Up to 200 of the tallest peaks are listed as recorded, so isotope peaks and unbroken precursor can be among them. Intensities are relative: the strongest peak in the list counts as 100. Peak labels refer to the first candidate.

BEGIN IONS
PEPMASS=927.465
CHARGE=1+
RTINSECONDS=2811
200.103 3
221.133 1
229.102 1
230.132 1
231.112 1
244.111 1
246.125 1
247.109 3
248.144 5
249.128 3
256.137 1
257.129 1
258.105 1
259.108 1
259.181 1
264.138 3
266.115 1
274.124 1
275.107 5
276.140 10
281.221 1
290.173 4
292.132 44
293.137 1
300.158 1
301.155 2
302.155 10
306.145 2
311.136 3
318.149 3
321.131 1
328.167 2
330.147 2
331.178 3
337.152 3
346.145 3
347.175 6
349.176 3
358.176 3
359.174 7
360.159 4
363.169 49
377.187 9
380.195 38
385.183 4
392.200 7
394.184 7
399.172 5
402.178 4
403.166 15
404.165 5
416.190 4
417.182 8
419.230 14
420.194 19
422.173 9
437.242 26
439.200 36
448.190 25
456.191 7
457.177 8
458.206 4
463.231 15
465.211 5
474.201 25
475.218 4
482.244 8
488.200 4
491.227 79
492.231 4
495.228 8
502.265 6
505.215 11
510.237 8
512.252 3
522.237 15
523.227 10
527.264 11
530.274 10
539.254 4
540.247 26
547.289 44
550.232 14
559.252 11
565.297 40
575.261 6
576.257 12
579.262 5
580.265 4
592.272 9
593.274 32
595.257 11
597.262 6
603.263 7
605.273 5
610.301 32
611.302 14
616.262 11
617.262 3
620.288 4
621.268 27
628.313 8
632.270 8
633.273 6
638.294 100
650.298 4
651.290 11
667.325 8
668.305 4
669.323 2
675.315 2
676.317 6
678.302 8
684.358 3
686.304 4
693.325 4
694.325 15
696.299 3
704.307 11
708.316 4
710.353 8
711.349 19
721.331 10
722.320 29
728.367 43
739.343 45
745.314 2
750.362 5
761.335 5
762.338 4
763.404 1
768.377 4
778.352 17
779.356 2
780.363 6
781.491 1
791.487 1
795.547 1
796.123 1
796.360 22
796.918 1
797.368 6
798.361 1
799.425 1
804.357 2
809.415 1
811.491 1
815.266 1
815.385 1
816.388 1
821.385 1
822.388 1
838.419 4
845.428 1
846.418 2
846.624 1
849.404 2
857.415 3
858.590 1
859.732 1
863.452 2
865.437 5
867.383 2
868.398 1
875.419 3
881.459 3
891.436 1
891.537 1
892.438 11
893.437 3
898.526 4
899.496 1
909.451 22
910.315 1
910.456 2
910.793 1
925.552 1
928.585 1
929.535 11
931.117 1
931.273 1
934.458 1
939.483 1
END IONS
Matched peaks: 290.173: y3, 437.242: y4, 565.297: y5, 728.367: y6, 200.103: b2, 363.169: b3, 491.227: b4, 638.294: b5, 739.343: b6, 796.360: b7, 419.230: y4-18, 547.289: y5-18, 710.353: y6-18, 711.349: y6-17, 838.419: y7-18, 474.201: b4-17, 620.288: b5-18, 621.268: b5-17, 721.331: b6-18, 722.320: b6-17, 778.352: b7-18, 463.231: a4, 610.301: a5, 768.377: a7, 909.451: prec-18, 221.133: int(FT-28), 231.112: int(FT-18), 248.144: int(QF-28), 249.128: int(FT), 264.138: int(QY-28), 276.140: int(QF), 292.132: int(QY), 306.145: int(FTG), 359.174: int(QFT-18), 377.187: int(QFT), 420.194: int(QYQ), 439.200: int(YQF), 540.247: int(YQFT), 293.137: int(QY) iso1, 492.231: b4 iso1, 611.302: a5 iso1, 779.356: b7-18 iso1, 797.368: b7 iso1, 798.361: b7 iso2, 910.456: prec-18 iso1
Top hit: AQYQFTGI
P(correct): 0.99
Mods: none | Calculated mass: 926.4498 Da | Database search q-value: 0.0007 | From protein: ATP synthase F(0) complex subunit k, mitochondrial (ATP5MK, Q96IX5) | Taxon: Homo sapiens | Precursor neutral mass: 926.458 Da | Order taken from the database: A1-Q2

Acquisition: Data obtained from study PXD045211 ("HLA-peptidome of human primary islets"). The biological source of the sample is Homo sapiens. Digestion: none; peptides measured without protease treatment. Instrument = timsTOF SCP.